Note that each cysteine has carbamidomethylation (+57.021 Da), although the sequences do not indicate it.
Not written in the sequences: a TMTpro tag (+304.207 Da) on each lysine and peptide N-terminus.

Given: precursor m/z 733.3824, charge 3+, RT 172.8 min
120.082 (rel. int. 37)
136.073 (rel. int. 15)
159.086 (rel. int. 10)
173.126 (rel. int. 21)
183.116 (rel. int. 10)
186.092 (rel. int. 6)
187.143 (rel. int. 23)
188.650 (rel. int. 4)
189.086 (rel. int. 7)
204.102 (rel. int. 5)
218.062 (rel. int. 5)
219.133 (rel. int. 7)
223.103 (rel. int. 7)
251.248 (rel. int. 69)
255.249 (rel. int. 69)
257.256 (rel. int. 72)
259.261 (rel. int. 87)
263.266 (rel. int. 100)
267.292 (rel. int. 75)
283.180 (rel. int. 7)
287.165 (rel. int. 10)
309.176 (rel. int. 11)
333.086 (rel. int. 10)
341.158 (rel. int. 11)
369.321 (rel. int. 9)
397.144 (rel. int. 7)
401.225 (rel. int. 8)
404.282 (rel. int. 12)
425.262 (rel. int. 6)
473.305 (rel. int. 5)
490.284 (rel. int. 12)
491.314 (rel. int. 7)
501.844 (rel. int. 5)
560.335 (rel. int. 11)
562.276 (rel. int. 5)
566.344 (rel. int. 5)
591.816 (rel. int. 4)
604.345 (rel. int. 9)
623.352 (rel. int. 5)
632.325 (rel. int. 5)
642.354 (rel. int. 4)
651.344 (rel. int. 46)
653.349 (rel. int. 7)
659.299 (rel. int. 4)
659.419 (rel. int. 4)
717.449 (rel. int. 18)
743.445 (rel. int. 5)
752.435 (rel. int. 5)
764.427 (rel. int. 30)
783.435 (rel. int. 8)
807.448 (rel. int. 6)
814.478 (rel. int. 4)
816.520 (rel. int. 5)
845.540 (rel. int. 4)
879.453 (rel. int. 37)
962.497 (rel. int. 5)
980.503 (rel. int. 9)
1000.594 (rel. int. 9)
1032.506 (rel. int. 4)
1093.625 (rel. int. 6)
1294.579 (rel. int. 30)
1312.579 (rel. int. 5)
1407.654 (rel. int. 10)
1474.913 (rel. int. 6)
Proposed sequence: VSCLDTCGDLLVTLQSL (99%)
Molecular formula: C87[13C]7H161N21[15N]2O32S2 | Calculated mass: 2197.1295 Da | Measured neutral mass: 2197.125 Da | Peptide ends: one end was not made by the enzyme | Stretches of unproven order: C7-D9, L10-Q15, S16-L17
Fragment annotation:
m/z 219.133: y2
m/z 404.282: b1
m/z 491.314: b2
m/z 651.344: b3
m/z 764.427: b4
m/z 879.453: b5
m/z 980.503: b6
m/z 1312.579: b9
m/z 473.305: b2-H2O
m/z 962.497: b6-H2O
m/z 1294.579: b9-H2O
m/z 1407.654: b10-H2O
m/z 623.352: a3

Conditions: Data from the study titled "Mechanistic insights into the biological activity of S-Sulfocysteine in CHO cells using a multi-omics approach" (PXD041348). Taxonomy: Cricetulus griseus. The sample: run type: fraction series; strain: CHO-K1 GS; material: cells; extract: tryptic peptides, high pH reversed-phase fraction; fraction: fraction 3. Proteins were cut into peptides with trypsin. Analysis was carried out on timsTOF Pro.